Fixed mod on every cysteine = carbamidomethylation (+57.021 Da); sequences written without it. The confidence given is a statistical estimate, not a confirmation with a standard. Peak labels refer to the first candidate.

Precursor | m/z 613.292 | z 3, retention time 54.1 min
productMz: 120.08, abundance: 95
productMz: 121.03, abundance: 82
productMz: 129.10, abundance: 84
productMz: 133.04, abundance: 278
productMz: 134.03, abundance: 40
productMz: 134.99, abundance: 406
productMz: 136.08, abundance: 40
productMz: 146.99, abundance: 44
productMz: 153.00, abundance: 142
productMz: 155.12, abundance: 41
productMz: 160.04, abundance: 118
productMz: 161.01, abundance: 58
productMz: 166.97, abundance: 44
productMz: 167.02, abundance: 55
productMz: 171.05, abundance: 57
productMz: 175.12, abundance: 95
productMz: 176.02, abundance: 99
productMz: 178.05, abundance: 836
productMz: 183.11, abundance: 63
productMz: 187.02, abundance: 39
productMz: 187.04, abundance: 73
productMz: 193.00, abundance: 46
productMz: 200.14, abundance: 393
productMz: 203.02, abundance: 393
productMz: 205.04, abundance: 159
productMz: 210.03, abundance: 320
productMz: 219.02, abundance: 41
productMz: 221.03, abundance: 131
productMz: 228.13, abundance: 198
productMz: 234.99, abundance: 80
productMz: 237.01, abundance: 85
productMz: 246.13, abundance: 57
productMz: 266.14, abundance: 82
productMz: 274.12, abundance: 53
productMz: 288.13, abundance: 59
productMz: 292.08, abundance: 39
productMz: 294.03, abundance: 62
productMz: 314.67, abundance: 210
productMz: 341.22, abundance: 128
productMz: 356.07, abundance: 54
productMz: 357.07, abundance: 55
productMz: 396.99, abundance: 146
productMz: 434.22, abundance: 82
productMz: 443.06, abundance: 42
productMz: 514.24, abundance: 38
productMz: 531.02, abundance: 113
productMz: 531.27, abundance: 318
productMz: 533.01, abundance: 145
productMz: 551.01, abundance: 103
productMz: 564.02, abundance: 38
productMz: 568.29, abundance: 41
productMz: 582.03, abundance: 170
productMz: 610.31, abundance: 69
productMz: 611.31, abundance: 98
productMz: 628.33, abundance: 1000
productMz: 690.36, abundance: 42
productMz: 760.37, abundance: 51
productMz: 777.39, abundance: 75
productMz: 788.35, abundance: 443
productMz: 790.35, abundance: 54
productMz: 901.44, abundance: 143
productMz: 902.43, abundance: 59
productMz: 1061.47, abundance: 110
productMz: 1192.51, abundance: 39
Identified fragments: 120.08: imm(F); 133.04: imm(C(cam)); 175.12: y1; 200.14: a2; 228.13: b2; 246.13: internal CI-28; 266.14: y5(2+); 274.12: internal CI; 292.08: internal MC; 314.67: y6(2+); 341.22: b3; 434.22: y4; 531.27: y5; 628.33: y6; 760.37: b7-17; 777.39: b7; 788.35: y7; 901.44: y8; 1061.47: y9; 1192.51: y10
ID: NLIGTFMCICPPGMAR
Probability: 0.99
Modifications: only the fixed ones; Share of listed intensity explained: 44%; Cleavages seen: 10 of 15; Taxon: Homo sapiens; Precursor neutral mass: 1836.854 Da

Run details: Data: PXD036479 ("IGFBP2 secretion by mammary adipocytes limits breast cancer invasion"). Sampled organism(s): Homo sapiens. Experimental condition: material: conditioned medium; extract: GFP-trap immunoprecipitation after DTBP cross-linking. Cleavage enzyme: trypsin. Fragmentation by HCD; spectra measured on Q Exactive HF.